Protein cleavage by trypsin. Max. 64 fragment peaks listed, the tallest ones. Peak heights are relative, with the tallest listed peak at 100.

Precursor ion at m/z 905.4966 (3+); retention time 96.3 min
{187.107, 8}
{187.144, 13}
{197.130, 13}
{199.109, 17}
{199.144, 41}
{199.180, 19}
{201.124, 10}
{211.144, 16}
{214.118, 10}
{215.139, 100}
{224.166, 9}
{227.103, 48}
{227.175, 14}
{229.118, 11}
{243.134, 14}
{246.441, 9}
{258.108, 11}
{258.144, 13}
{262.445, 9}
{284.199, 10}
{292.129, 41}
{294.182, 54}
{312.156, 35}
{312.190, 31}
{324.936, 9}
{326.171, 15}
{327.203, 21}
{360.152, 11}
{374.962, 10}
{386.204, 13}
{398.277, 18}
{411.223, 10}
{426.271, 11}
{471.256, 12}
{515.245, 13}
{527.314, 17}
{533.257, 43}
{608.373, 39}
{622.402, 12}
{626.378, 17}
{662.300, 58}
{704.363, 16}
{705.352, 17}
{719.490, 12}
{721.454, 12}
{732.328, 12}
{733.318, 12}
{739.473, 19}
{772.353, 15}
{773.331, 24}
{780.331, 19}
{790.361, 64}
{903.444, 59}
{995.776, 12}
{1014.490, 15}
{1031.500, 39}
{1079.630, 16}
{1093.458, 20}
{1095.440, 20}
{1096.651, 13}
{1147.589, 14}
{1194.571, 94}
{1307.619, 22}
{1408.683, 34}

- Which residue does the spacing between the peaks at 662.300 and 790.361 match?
  The observed gap, 128.061, agrees with the residue mass of glutamine (Q), 128.059.

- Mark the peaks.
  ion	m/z
internal IT-CO	187.14
internal IT-H2O	197.13
b2	199.14
internal LL-CO	199.18
internal IS	201.12
internal PI	211.14
internal VN	214.12
internal IT	215.14
internal LL	227.18
internal QE	258.11
y2-H2O	258.14
internal YQ	292.13
internal PIT-H2O	294.18
internal PIT	312.19
internal LVN	327.20
y3-H2O	386.20
a5	398.28
b5	426.27
y4-H2O	515.25
y4	533.26
b7-H2O	608.37
b7	626.38
y5	662.30
b8-H2O	721.45
b8	739.47
y6-H2O	772.35
y6-NH3	773.33
y6	790.36
y7	903.44
y8-NH3	1014.49
y8	1031.50
b12	1096.65
y9	1194.57
y11	1408.68

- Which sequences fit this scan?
  VVGGISLLVNGSPITLYQIQEEQEK
Match probability: 99%
Other possibilities: none close